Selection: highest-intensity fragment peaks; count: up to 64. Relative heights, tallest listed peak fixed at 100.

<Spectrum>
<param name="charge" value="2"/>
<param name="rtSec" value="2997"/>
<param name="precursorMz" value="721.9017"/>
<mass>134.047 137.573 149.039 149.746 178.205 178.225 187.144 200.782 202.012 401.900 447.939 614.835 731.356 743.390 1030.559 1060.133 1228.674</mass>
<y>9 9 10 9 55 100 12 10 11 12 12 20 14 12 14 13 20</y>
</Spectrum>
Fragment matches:
- 1228.674: y10
- 614.835: y10^2
- 1030.559: y8
- 187.144: a2
What it could be: {"TIPTLNEGTVK[GG]R": 0.60, "other": 0.40}
Neutral mass: 1441.789 Da

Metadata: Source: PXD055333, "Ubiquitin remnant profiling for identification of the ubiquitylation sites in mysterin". The sample analysed here came from Homo sapiens. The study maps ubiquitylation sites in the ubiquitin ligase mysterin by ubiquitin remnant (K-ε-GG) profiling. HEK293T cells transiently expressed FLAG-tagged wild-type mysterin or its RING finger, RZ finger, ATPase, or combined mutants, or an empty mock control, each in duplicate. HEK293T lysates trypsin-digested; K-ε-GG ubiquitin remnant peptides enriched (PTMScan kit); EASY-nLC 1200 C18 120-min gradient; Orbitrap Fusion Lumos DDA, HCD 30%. Sample conditions: strain: HEK293T; material: cells; genotype: mysterin RZ finger mutant (H4509A) overexpression; extract: K-ε-GG ubiquitin remnant peptide enrichment. Proteolysis: trypsin. The peptide ions were fragmented by HCD; the mass spectrometer was Orbitrap Fusion Lumos.